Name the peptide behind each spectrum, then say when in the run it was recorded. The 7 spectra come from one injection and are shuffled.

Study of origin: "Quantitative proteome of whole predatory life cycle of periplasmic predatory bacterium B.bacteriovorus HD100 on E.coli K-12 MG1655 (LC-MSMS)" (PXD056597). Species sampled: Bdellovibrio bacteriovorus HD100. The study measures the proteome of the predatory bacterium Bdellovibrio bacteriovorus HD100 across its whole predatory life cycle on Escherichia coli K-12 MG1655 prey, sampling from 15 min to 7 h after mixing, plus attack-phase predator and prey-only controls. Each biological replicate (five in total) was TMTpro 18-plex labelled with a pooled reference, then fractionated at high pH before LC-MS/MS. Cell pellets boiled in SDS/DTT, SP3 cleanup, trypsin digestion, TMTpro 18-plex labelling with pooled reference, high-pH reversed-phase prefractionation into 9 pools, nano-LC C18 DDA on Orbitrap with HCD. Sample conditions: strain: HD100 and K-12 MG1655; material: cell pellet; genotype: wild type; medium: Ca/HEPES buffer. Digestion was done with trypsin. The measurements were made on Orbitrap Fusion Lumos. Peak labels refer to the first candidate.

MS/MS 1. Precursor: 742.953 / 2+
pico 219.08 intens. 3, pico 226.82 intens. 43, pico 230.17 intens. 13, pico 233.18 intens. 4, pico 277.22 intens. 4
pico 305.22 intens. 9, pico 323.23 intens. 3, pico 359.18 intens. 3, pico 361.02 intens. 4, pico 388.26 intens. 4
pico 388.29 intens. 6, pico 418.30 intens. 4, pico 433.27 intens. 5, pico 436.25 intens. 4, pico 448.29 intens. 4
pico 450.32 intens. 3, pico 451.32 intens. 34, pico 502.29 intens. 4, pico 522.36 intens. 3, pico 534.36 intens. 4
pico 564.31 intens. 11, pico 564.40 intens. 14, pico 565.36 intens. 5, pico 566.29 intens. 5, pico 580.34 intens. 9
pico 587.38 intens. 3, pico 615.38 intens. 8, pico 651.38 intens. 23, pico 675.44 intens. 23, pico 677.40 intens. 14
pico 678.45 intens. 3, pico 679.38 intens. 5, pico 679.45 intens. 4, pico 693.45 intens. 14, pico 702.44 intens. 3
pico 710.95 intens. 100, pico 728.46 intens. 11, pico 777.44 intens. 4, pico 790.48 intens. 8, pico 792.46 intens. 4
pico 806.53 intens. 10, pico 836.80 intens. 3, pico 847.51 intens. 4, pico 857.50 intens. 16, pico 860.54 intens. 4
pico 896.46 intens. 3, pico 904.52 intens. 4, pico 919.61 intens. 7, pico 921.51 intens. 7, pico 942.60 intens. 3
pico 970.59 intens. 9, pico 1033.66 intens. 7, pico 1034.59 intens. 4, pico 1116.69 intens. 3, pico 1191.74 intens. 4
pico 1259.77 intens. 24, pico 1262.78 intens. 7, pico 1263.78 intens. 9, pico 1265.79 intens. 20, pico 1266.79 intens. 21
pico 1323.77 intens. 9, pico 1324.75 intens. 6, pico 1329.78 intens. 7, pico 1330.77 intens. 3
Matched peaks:
451.32  y1
564.40  y2
693.45  y3
806.53  y4
919.61  y5
1033.66  y6
566.29  b2
679.38  b3
792.46  b4
921.51  b5
1034.59  b6
675.44  y3-H2O
502.29  b2-CH4SO
615.38  b3-CH4SO
728.46  b4-CH4SO
857.50  b5-CH4SO
970.59  b6-CH4SO
651.38  a3
710.95  precursor-CH4SO^2
305.22  cleaved tag
Suggested sequence: (+304.21)-M(+15.99)NLLEIK(+304.21)
Match probability: 0.99
RT (min): 70.6

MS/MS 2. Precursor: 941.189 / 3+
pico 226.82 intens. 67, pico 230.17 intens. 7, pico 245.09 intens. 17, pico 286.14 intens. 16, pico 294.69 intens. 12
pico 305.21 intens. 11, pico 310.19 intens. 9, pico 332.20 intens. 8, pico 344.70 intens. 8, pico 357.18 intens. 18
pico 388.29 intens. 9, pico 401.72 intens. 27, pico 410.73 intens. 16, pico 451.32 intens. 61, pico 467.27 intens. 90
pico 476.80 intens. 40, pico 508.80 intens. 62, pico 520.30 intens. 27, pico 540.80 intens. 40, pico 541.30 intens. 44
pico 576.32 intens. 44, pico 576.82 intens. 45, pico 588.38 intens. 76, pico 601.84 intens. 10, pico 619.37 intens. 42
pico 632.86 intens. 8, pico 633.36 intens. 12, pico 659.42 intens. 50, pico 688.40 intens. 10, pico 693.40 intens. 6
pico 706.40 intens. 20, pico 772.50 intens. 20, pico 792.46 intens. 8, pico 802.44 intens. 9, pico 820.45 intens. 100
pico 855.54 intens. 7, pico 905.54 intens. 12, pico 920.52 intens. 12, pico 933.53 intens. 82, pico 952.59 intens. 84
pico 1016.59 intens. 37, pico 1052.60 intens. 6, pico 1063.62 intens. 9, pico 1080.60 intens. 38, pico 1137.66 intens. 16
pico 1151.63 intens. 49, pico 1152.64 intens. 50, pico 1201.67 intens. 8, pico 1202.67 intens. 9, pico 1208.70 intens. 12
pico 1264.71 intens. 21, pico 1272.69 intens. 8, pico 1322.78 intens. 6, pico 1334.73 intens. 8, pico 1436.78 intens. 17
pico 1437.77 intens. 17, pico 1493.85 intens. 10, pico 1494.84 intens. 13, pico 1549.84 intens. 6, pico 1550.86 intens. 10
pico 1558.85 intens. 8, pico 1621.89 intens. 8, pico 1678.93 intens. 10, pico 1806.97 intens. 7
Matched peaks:
451.32  y1
588.38  y2
294.69  y2^2
659.42  y3
772.50  y4
1016.59  y6
508.80  y6^2
1201.67  y8
1272.69  y9
693.40  y10^2
520.30  b2
619.37  b3
706.40  b4
820.45  b5
933.53  b6
1080.60  b7
1151.63  b8
1264.71  b9
1436.78  b11
1549.84  b12
855.54  y5-CH4SO
952.59  y6-CH4SO
476.80  y6-CH4SO^2
1137.66  y8-CH4SO
1208.70  y9-CH4SO
688.40  b4-H2O
802.44  b5-H2O
905.54  a6
1052.60  a7
245.09  internal PM(+15.99)
286.14  internal IGD
332.20  internal IFA
357.18  internal AIGD
305.21  cleaved tag
1152.64  b8 13C
1202.67  y8 13C
1550.86  b12 13C
Suggested sequence: (+304.21)-TNVSNIFAIGDIAGQPM(+15.99)LAHK(+304.21)
Match probability: 0.99
RT (min): 83.4

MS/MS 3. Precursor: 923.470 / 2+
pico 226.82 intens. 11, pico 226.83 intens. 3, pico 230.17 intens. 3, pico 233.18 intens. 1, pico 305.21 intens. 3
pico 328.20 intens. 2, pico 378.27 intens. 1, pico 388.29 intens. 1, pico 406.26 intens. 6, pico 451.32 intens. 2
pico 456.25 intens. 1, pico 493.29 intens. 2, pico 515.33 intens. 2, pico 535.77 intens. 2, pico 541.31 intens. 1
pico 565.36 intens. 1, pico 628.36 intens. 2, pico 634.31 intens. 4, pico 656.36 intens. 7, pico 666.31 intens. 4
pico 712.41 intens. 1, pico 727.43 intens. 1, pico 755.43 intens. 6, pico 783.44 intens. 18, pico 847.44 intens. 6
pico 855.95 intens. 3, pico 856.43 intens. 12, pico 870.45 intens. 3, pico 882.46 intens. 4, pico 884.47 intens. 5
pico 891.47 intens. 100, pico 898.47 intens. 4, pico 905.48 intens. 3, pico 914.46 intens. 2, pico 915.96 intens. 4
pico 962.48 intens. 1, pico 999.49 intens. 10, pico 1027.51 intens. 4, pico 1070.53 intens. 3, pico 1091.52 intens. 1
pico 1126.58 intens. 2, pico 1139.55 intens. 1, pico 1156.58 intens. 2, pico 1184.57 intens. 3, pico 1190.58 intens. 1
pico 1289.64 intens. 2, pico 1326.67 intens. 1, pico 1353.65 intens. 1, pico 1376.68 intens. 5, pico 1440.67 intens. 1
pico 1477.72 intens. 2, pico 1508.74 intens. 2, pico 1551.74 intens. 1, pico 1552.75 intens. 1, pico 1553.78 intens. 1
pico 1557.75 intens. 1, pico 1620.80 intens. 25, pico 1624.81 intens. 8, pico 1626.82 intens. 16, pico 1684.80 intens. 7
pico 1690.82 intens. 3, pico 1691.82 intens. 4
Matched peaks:
515.33  y4
847.44  y7
962.48  y8
1091.52  y9
1190.58  y10
1353.65  y11
1440.67  y12
406.26  b1
493.29  b2
656.36  b3
755.43  b4
884.47  b5
999.49  b6
1070.53  b7
1184.57  b8
712.41  y6-CH4SO
783.44  y7-CH4SO
898.47  y8-CH4SO
1027.51  y9-CH4SO
1126.58  y10-CH4SO
1289.64  y11-CH4SO
1376.68  y12-CH4SO
378.27  a1
628.36  a3
727.43  a4
1156.58  a8
891.47  precursor-CH4SO^2
914.46  precursor-H2O^2
305.21  cleaved tag
Suggested sequence: (+304.21)-TSYVEDANM(+15.99)LQVR
Match probability: 0.99
RT (min): 56.3

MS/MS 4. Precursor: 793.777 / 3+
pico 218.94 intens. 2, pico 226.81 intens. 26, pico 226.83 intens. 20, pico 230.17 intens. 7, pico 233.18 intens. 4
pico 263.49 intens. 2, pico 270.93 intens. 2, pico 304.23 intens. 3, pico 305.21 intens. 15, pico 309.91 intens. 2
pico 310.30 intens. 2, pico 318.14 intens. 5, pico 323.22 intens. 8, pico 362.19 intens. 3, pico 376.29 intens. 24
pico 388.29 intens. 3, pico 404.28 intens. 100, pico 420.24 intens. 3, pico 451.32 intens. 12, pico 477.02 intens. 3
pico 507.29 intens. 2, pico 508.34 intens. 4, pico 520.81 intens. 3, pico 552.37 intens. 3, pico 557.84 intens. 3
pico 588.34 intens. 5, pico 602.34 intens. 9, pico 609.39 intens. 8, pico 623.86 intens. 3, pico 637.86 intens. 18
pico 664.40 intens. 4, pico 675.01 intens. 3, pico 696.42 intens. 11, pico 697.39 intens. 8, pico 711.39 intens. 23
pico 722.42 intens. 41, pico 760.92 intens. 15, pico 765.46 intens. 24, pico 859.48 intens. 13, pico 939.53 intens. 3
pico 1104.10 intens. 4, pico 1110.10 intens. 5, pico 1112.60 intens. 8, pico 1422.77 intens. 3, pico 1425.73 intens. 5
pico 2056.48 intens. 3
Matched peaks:
451.32  y1
552.37  y2
609.39  y3
696.42  y4
859.48  y5
420.24  b1
520.81  b4^2
602.34  b5^2
637.86  b6^2
711.39  b7^2
760.92  b8^2
305.21  cleaved tag
Suggested sequence: (+304.21)-DK(+304.21)GMYAFVYSGTK(+304.21)
Match probability: 0.99
RT (min): 71.4

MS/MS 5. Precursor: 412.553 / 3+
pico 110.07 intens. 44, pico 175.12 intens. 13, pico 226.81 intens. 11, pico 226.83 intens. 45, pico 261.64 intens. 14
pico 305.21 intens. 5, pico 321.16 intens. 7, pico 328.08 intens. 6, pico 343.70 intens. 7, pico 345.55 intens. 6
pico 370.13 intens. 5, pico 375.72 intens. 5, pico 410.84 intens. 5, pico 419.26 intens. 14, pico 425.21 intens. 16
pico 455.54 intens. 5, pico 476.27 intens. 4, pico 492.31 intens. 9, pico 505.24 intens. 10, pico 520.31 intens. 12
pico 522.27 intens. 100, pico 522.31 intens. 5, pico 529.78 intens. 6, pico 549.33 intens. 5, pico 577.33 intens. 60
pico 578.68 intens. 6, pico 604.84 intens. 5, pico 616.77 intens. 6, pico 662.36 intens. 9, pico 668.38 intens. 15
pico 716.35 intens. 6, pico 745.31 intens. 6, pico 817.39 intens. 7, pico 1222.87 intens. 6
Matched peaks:
175.12  y1
425.21  y3
522.27  y4
261.64  y4^2
716.35  y6
817.39  y7
419.26  b1
520.31  b2
577.33  b3
321.16  y2-NH3
505.24  y4-NH3
492.31  a2
549.33  a3
110.07  immonium H
305.21  cleaved tag
Suggested sequence: (+304.21)-NTGHPSYR
Match probability: 0.99
RT (min): 22.3

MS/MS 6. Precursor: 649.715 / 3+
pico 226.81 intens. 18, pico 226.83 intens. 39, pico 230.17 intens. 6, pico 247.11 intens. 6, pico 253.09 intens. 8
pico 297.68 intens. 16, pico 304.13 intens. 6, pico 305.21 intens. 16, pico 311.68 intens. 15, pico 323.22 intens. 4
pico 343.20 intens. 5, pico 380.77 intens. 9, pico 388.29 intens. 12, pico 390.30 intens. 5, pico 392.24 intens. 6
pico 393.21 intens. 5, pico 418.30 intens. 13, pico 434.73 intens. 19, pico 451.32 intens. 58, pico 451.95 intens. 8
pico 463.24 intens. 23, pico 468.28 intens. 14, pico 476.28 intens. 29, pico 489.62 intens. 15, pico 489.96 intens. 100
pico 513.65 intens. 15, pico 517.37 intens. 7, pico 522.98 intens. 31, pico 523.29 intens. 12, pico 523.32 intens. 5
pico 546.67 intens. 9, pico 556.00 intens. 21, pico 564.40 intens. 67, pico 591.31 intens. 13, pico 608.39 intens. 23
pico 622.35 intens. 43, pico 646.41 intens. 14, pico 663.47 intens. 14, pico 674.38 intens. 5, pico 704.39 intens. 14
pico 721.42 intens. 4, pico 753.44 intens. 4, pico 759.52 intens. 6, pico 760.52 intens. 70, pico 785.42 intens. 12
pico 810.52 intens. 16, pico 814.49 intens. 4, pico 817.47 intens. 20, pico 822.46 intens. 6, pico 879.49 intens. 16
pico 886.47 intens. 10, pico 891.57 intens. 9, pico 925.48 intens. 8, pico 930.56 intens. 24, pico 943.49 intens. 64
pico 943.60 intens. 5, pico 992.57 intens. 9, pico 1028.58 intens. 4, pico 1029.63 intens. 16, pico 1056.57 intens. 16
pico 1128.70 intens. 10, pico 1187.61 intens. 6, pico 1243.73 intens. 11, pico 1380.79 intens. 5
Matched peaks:
451.32  y1
564.40  y2
663.47  y3
760.52  y4
380.77  y4^2
891.57  y5
523.29  b2
622.35  b3
785.42  b4
886.47  b5
943.49  b6
1056.57  b7
1187.61  b8
721.42  b4-CH4SO
822.46  b5-CH4SO
879.49  b6-CH4SO
925.48  b6-H2O
992.57  b7-CH4SO
1028.58  a7
305.21  cleaved tag
Suggested sequence: (+304.21)-M(+15.99)AVYTGIMPVLK(+304.21)
Match probability: 0.99
RT (min): 82.9

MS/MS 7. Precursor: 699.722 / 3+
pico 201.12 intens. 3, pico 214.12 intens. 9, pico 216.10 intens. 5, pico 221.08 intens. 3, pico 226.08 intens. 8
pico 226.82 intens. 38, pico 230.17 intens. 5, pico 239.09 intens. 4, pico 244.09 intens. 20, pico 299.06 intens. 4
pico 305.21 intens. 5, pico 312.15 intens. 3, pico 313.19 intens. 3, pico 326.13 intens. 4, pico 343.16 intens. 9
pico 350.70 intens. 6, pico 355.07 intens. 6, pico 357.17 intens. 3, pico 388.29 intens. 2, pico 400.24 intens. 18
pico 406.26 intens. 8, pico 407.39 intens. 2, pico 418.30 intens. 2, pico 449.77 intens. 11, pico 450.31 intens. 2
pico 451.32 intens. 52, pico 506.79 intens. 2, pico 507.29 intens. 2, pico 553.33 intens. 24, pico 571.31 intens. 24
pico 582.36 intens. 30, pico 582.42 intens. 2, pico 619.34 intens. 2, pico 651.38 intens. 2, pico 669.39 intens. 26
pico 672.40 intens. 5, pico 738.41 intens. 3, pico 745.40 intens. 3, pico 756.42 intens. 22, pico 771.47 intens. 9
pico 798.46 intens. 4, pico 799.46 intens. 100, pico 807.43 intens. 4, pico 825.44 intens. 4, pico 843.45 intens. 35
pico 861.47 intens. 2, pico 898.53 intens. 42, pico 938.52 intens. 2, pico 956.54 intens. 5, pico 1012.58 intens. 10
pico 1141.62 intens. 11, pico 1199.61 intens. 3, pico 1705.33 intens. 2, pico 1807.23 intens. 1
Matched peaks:
451.32  y1
582.36  y2
669.39  y3
756.42  y4
843.45  y5
956.54  y6
1199.61  y8
406.26  b1
553.33  b2
799.46  b4
898.53  b5
1012.58  b6
1141.62  b7
651.38  y3-H2O
738.41  y4-H2O
825.44  y5-H2O
938.52  y6-H2O
672.40  a3
771.47  a4
201.12  internal LS
214.12  internal VN
216.10  internal NE-CO
226.08  internal NE-H2O
244.09  internal NE
313.19  internal VVN
343.16  internal VNE
357.17  internal NEL
305.21  cleaved tag
Suggested sequence: (+304.21)-TFFVVNELSSSMK(+304.21)
Match probability: 0.99
RT (min): 87.4